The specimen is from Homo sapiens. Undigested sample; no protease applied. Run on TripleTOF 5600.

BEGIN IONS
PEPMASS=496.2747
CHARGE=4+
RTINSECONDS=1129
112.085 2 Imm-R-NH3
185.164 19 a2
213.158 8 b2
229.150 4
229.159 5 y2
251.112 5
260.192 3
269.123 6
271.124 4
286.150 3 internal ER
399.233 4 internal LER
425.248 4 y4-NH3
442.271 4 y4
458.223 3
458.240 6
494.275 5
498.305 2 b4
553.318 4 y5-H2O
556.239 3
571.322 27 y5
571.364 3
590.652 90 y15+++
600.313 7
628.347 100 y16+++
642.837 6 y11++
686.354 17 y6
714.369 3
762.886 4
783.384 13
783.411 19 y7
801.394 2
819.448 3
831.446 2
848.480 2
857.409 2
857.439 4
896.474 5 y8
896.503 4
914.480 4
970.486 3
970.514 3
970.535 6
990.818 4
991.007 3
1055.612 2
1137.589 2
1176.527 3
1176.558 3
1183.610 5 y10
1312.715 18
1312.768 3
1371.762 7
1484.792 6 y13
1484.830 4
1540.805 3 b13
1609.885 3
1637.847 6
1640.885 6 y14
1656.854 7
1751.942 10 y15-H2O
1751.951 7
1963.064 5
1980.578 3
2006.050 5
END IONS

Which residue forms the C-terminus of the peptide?
Leucine or isoleucine, i.e. L/I.

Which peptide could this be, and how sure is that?
#1 VLERISTMRLPDERGPL, probability 99%